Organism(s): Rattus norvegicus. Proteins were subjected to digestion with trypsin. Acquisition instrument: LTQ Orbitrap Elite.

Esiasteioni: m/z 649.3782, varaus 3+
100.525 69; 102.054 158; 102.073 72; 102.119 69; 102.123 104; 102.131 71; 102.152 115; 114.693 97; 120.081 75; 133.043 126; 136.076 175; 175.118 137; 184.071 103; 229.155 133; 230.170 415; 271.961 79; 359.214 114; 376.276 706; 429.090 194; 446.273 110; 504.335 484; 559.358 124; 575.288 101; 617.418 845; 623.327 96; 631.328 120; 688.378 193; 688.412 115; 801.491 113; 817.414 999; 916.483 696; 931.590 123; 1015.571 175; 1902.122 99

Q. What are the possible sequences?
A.
* [+229.1629]-EESLEVVNSILQK[+229.1629] 0.99

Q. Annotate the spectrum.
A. 102.054 imm(E), 230.170 cleaved tag, 359.214 b1, 376.276 y1, 504.335 y2, 575.288 b3, 617.418 y3, 688.378 b4, 817.414 b5, 916.483 b6, 931.590 y6